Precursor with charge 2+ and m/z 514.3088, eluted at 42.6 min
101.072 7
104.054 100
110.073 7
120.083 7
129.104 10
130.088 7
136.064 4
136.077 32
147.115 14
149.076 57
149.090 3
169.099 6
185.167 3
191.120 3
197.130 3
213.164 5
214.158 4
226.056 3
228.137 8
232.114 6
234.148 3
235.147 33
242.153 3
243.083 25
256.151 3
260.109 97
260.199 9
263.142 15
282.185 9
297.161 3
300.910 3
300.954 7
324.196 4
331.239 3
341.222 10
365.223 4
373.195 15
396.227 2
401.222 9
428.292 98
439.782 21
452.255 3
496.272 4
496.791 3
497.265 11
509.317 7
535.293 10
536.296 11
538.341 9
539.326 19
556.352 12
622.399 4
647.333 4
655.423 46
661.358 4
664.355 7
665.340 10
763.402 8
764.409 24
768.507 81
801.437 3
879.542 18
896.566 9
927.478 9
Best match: MQIVQPALK
Confidence: firm
PTMs: none; Theoretical neutral mass: 1026.5896 Da; Error: +13.1 ppm; Matched intensity: 64%; Backbone bonds with an ion: 8 of 8; Neutral mass: 1026.603 Da
Peaks accounted for:
101.072 7 Q immonium
104.054 100 M immonium
110.073 7 ?
120.083 7 ?
129.104 10 y1-H2O
130.088 7 y1-NH3
136.064 4 ?
136.077 32 ?
147.115 14 y1
149.076 57 ?
149.090 3 ?
169.099 6 int(PA)
185.167 3 int(IV-CO)
191.120 3 ?
197.130 3 ?
213.164 5 int(IV)
214.158 4 int(QI-CO)
226.056 3 ?
228.137 8 int(VQ)
232.114 6 a2
234.148 3 ?
235.147 33 ?
242.153 3 int(QI)
243.083 25 b2-NH3
256.151 3 ?
260.109 97 b2
260.199 9 y2
263.142 15 ?
282.185 9 int(PAL)
297.161 3 int(QPA)
300.910 3 ?
300.954 7 ?
324.196 4 ?
331.239 3 y3
341.222 10 int(QIV)
365.223 4 ?
373.195 15 b3
396.227 2 int(VQPA)
401.222 9 ?
428.292 98 y4
439.782 21 ?
452.255 3 ?
496.272 4 ?
496.791 3 ?
497.265 11 ?
509.317 7 ?
535.293 10 ?
536.296 11 ?
538.341 9 ?
539.326 19 y5-NH3
556.352 12 y5
622.399 4 ?
647.333 4 ?
655.423 46 y6
661.358 4 ?
664.355 7 ?
665.340 10 ?
763.402 8 ?
764.409 24 ?
768.507 81 y7
801.437 3 ?
879.542 18 y8-NH3
896.566 9 y8
927.478 9 ?

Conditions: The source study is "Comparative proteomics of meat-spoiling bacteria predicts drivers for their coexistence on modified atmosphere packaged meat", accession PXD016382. Conditions of this sample: material: bacterial cells; medium: meat simulation medium; time: exponential growth phase. The digesting enzyme was trypsin. MS instrument: Q Exactive HF-X | fragmentation: HCD.